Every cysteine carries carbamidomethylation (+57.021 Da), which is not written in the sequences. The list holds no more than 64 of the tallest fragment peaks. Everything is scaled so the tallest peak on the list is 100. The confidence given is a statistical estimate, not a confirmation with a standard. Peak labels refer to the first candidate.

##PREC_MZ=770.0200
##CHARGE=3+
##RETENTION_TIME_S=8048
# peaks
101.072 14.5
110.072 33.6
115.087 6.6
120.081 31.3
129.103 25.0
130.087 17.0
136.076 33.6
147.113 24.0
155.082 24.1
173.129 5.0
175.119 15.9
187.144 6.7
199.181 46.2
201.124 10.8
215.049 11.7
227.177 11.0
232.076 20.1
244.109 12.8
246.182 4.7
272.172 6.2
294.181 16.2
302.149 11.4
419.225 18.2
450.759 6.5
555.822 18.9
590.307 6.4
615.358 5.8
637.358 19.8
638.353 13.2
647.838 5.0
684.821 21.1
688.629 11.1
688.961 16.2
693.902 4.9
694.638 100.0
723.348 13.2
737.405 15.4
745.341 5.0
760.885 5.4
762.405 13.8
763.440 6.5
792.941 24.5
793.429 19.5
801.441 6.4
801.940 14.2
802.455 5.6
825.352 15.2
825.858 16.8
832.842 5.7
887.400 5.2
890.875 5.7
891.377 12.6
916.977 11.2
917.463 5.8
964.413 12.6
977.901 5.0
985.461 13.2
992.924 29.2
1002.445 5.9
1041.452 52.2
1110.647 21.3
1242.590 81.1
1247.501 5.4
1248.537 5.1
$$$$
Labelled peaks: 147.113 [y1+ +K], 745.341 [y14++], 825.352 [y15++ +C], 890.875 [y16++ +M], 964.413 [y17++ +F], 992.924 [y18++ +G], 1041.452 [y19++ +P], 694.638 [y19+++], 227.177 [b2+ +II], 129.103 [y1-H2O+], 130.087 [y1-NH3+], 199.181 [a2+], 302.149 [int(PGF)], 101.072 [imm(Q)], 110.072 [imm(H)], 120.081 [imm(F)], 825.858 [y15++ 13C]
ID: IIPGFMCQGGDFTRHNGTGDK, 90%
Chemical formula: C98H150N30O31S2 | Monoisotopic mass: 2307.0525 Da | Precursor error: -6.2 ppm | Share of listed intensity explained: 42% | Bond coverage: 7 of 20 | Order taken from the database: Q8-D20

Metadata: The sample derives from Homo sapiens. Sample conditions: material: cells; extract: HLA class I bound peptides (immunoprecipitation); fraction: SCX fraction 3. Precursors were fragmented using HCD.